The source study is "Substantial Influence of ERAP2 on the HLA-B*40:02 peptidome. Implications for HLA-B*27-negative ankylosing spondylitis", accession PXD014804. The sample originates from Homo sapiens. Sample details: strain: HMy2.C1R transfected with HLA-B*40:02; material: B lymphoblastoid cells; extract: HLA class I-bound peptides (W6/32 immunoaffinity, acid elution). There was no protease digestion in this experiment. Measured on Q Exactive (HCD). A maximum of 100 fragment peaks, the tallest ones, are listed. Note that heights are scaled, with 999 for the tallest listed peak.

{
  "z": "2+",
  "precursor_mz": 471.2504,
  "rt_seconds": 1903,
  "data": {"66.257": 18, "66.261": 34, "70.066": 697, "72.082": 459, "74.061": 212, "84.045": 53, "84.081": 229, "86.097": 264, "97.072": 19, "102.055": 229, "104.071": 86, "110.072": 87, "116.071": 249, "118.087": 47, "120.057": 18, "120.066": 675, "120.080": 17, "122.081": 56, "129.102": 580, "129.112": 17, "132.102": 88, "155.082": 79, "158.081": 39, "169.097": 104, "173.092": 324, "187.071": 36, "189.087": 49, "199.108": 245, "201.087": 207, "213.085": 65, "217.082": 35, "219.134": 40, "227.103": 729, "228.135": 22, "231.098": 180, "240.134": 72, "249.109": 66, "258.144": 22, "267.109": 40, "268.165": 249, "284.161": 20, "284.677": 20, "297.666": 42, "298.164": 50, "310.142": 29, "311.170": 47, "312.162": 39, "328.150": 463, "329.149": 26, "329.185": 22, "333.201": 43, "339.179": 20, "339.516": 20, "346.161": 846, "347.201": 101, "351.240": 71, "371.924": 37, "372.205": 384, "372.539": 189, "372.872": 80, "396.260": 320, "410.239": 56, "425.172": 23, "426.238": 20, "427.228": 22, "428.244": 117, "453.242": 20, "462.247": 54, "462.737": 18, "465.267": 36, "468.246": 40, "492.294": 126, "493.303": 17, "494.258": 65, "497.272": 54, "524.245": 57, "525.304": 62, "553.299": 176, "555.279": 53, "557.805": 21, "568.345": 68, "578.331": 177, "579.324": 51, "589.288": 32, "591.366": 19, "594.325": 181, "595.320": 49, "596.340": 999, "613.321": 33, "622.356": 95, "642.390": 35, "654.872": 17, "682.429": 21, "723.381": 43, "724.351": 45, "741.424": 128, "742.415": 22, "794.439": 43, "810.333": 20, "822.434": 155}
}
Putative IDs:
* AEKPAVPET	99%
PTMs: none
Formula: C41H68N10O15
Error: -0.3 ppm
Explained intensity: 65%
Bond coverage: 7 of 8
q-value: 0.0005
Source protein: DNA methyltransferase 1-associated protein 1 (DMAP1, Q9NPF5)
Measured neutral mass: 940.486 Da
Residues whose order the peaks leave open: A1-E2
Peak identities:
Imm-P 70.07
Imm-V 72.08
Imm-T 74.06
Imm-E-H2O 84.05
Imm-K-NH3 84.08
y1-H2O 102.06
y1 120.07
int(PA) 169.10
a2 173.09
int(PE-CO) 199.11
b2 201.09
int(PE) 227.10
y2-H2O 231.10
b5-H2O++ 240.13
y2 249.11
int(EK) 258.14
int(PAV) 268.17
b3-H2O 311.17
y3-H2O 328.15
b3 329.19
y3 346.16
b7++ 347.20
int(KPAV) 396.26
b4 426.24
parent-H2O++ 462.25
parent-NH3++ 462.74
b5 497.27
a6 568.35
b6-H2O 578.33
b6-NH3 579.32
b6 596.34
y6 613.32
y7 741.42
a8 794.44
b8 822.43